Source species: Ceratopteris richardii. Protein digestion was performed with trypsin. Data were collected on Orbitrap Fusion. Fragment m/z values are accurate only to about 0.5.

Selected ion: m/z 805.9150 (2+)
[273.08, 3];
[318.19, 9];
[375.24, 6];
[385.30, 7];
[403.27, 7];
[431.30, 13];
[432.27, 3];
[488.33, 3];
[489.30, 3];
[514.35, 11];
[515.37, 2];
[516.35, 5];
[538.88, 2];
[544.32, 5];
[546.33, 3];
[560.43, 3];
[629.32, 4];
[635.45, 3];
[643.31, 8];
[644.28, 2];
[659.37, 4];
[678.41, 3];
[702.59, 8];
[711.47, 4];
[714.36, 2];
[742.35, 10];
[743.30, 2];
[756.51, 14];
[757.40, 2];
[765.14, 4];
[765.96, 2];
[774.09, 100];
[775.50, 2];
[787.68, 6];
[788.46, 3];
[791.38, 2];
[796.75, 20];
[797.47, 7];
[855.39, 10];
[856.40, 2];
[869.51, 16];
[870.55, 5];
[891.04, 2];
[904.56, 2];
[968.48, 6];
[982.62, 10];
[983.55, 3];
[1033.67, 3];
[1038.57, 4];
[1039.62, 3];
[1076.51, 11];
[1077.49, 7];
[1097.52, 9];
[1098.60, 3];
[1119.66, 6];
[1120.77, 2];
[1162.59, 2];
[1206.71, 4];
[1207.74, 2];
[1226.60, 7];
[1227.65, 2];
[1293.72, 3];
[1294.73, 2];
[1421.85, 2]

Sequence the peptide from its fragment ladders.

Since the precursor at m/z 805.9150 has charge 2+, its neutral mass is 1609.815 Da.

y series, read from the C-terminus, starting from water plus a proton (19.018):
y? 385.30: +366.28 = an unresolved gap
y? 514.35: +129.05 = E
y? 643.31: +128.96 = E
y? 756.51: +113.20 = L/I
y? 869.51: +113.00 = L/I
y? 982.62: +113.11 = L/I
y? 1119.66: +137.04 = H
y? 1206.71: +87.05 = S
y? 1293.72: +87.01 = S
y? 1421.85: +128.13 = K/Q
Delta (MH+ - last y): 188.97 = an unresolved gap

Starting from a proton (1.007), the b series reads from the N-terminus:
b2 318.19: +317.18 = a gap that could be M + W
b? 629.32: +311.13 = an unresolved gap
b? 742.35: +113.03 = L/I
b? 855.39: +113.04 = L/I
b? 968.48: +113.09 = L/I
b? 1097.52: +129.04 = E
b? 1226.60: +129.08 = E
MH+ minus water minus the last b ion: 366.21 = an unresolved gap

Putting the steps together: (188.97 Da)(K/Q)SSHLLLEE(366.28 Da). This is not a full sequence. Mass does not tell L from I, so L stands for either.

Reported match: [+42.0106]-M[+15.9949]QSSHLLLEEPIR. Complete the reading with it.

[+42.0106]-M[+15.9949] weighs 189.046, for the gap of 188.97.
PIR weighs 366.238, for the gap of 366.28.
The whole peptide comes to 1609.813 Da, against 1609.815 measured.

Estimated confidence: 99%
Interpreted peaks: y3 at 385.30, y4 at 514.35, y5 at 643.31, y6 at 756.51, y7 at 869.51, y8 at 982.62, y9 at 1119.66, y9 2+ at 560.43, y10 at 1206.71, y11 at 1293.72, y12 at 1421.85, y12 2+ at 711.47, b2 at 318.19, b5 at 629.32, b6 at 742.35, b7 at 855.39, b8 at 968.48, b9 at 1097.52, b10 at 1226.60, a6 at 714.36, precursor-H2O 2+ at 796.75, y4 M+1 at 515.37, y5 M+1 at 644.28, b6 M+1 at 743.30, y6 M+1 at 757.40, b7 M+1 at 856.40, y7 M+1 at 870.55, y8 M+1 at 983.55, b9 M+1 at 1098.60, y9 M+1 at 1120.77, y10 M+1 at 1207.74, b10 M+1 at 1227.65, y11 M+1 at 1294.73